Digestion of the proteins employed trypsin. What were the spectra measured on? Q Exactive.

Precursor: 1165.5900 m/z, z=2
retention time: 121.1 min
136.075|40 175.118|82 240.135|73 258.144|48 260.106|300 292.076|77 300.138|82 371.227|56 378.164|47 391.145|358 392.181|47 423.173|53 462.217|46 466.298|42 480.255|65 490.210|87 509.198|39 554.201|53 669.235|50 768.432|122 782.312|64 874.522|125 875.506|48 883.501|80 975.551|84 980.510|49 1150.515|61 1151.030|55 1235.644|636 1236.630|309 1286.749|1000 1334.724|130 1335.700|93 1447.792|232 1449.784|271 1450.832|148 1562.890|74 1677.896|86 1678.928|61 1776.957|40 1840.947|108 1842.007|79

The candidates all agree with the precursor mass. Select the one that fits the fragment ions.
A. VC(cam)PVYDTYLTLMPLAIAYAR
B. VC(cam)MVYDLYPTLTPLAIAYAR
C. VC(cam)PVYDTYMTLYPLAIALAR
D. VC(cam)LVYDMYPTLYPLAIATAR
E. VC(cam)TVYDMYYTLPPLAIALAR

B, VC(cam)MVYDLYPTLTPLAIAYAR.

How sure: strong
Annotated peaks: 136.075 is immonium Y, 175.118 is y1, 260.106 is b2, 292.076 is internal C(cam)M, 378.164 is internal VYD, 391.145 is b3, 392.181 is internal YDL, 462.217 is a4, 466.298 is internal PLAIA, 480.255 is y4, 490.210 is b4, 874.522 is y8, 975.551 is y9, 1286.749 is y12, 1449.784 is y13, 1562.890 is y14, 1677.896 is y15, 1840.947 is y16